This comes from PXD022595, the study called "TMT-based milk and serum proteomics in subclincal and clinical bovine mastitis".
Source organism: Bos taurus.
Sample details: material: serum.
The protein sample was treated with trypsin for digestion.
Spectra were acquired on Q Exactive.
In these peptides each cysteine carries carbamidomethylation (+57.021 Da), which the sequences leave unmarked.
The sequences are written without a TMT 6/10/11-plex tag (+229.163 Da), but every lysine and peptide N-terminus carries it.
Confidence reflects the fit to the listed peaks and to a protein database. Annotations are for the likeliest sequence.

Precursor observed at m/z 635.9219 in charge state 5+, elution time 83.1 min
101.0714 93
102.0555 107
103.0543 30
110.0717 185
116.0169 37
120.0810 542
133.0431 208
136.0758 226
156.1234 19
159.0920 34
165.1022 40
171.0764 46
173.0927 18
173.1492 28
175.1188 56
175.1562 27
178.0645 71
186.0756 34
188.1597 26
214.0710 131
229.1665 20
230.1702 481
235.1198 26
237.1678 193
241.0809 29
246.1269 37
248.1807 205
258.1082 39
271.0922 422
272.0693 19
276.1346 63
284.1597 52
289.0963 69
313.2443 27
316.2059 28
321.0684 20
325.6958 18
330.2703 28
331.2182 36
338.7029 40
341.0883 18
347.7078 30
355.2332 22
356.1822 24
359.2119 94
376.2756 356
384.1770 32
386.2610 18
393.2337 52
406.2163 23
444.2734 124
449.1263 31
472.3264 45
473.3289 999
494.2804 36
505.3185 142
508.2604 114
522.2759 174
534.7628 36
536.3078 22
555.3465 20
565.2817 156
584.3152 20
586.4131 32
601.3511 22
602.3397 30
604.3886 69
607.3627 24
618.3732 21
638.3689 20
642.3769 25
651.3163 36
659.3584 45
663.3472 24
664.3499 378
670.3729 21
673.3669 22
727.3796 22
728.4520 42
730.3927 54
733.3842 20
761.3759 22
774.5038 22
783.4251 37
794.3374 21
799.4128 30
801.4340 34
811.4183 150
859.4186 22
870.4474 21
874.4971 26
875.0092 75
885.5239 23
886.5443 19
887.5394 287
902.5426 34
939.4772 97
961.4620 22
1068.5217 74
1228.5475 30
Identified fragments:
376.28: y1
473.33: y2
237.17: y2(2+)
586.41: y3
393.23: b1
508.26: b2
565.28: b3
664.35: b4
811.42: b5
939.48: b6
1068.52: b7
1228.55: b8
783.43: a5
258.11: internal QE
276.13: internal FQ
289.10: internal CQ
321.07: internal CC
449.13: internal CCQ
601.35: internal DKGA
659.36: internal EDKG
673.37: internal AEDK
101.07: Imm-Q
102.06: Imm-E
120.08: Imm-F
133.04: Imm-C(cam)
136.08: Imm-Y
230.17: whole tag
Ranking:
  YN(+0.98)GVFQECCQAEDKGACLLPK - 99%
Formula: C129[13C]12H222N31[15N]3O42S3
Precursor mass error: -0.8 ppm
Bonds covered: 11 of 20
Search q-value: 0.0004
Source protein: Albumin (ALB, P02769)
Residues: 184-204
Taxon: Bos taurus